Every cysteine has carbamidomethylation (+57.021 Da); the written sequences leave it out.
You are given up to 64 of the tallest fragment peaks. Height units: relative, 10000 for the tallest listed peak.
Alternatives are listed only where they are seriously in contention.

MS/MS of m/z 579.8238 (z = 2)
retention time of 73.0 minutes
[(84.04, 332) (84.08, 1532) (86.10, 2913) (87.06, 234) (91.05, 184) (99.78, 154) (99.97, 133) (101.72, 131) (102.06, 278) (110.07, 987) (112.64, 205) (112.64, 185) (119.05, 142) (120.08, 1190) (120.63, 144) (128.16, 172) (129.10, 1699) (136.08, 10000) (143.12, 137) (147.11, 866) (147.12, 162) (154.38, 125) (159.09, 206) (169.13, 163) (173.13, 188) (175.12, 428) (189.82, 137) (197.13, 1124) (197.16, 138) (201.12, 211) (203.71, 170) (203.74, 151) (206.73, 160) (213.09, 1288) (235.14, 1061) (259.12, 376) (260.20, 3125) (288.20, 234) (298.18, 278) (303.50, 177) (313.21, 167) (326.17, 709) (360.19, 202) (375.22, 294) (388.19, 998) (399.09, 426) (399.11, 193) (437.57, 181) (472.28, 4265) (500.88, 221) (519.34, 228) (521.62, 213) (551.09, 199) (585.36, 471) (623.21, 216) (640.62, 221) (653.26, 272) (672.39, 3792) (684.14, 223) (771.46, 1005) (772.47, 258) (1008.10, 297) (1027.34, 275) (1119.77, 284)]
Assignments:
m/z 147.11: y1
m/z 260.20: y2
m/z 375.22: y3
m/z 472.28: y4
m/z 585.36: y5
m/z 672.39: y6
m/z 771.46: y7
m/z 388.19: b3
m/z 129.10: y1-H2O
m/z 84.04: a1
m/z 197.13: a2
m/z 360.19: a3
m/z 173.13: internal SL-CO
m/z 201.12: internal SL
m/z 213.09: internal PD
m/z 298.18: internal SLP
m/z 326.17: internal LPD
m/z 84.08: K-NH3 immonium
m/z 86.10: L/I immonium
m/z 136.08: Y immonium
Peptide candidates:
1) (pyro)-QIYVSLPDIK 99%
Mods: cyclisation to pyroglutamate on the N-terminus; Chemical formula: C55H87N11O16; Precursor error: -0.2 ppm; Intensity explained: 75%; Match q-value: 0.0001; Species: Schistosoma mansoni; Precursor neutral mass: 1157.633 Da

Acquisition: The sample was taken from Schistosoma mansoni. The sample: material: esophageal fragment; time: adult, 45 days after mouse infection. Proteins were subjected to digestion with trypsin.